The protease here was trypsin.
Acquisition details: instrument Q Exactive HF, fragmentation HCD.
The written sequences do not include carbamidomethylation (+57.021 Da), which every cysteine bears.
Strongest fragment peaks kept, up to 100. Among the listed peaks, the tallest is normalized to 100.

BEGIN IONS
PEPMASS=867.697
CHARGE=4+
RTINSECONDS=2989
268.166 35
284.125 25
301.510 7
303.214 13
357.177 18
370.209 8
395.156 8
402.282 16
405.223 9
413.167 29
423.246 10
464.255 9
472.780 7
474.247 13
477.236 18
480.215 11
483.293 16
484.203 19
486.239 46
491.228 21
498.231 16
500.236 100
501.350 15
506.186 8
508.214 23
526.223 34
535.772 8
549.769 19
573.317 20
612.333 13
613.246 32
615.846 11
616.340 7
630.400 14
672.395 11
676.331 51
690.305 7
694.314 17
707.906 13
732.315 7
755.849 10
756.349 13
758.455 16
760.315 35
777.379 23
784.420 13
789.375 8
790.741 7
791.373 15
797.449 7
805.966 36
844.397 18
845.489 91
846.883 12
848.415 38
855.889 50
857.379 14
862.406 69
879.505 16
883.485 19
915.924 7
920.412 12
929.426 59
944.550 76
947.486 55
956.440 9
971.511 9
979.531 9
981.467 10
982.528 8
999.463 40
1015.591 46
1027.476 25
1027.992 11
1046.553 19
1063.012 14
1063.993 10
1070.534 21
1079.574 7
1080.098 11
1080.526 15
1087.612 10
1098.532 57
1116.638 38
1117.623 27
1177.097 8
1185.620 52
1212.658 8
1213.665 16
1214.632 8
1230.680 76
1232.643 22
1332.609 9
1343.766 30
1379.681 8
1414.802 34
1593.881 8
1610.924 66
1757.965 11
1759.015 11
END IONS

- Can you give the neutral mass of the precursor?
  The value is 3466.759 Da, the product of (m/z − 1.00728) and 4.

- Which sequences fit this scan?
  EATSHPAPAHVPDAEAEFPVAINTAVSQEVVKR, probability 0.99

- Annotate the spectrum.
  y2 = 303.214 | y3 = 402.282 | y4 = 501.350 | y5 = 630.400 | y6 = 758.455 | y7 = 845.489 | y7++ = 423.246 | y8 = 944.550 | y8++ = 472.780 | y9 = 1015.591 | y10 = 1116.638 | y11 = 1230.680 | y11++ = 615.846 | y12 = 1343.766 | y12++ = 672.395 | y13 = 1414.802 | y13++ = 707.906 | y15 = 1610.924 | y15++ = 805.966 | y16++ = 879.505 | y18++ = 979.531 | y20++ = 1079.574 | y22++ = 1185.620 | y22+++ = 790.741 | b5 = 526.223 | b7 = 694.314 | b8 = 791.373 | b9 = 862.406 | b10 = 999.463 | b10++ = 500.236 | b11 = 1098.532 | b11++ = 549.769 | b15++ = 755.849 | b17++ = 855.889 | b18++ = 929.426 | b20++ = 1027.476 | b21++ = 1063.012 | y11-H2O = 1212.658 | y11-NH3 = 1213.665 | y15-NH3 = 1593.881 | y15-NH3++ = 797.449 | y22-NH3++ = 1177.097 | b3-H2O = 284.125 | b5-H2O = 508.214 | b9-H2O = 844.397 | b10-H2O = 981.467 | b10-H2O++ = 491.228 | b11-H2O = 1080.526 | b17-H2O++ = 846.883 | b18-H2O++ = 920.412 | a5 = 498.231 | a11 = 1070.534 | internal PVA = 268.166 | internal PAHV = 405.223 | internal PDAE = 413.167 | internal PAPAH = 474.247 | internal PDAEA = 484.203 | internal PAPAHV = 573.317 | internal PDAEAE = 613.246 | b15++ isotope = 756.349
Further peaks fit a co-eluting peptide: LNEFDAVVATPDLM[Oxidation]GK (2+, m/z 868.44): b3 = 357.177 | y4 = 464.255 | y6 = 676.331 | b6 = 690.305 | y7 = 777.379 | b7 = 789.375 | y8 = 848.415 | y9 = 947.486 | y10 = 1046.553 | y13 = 1379.681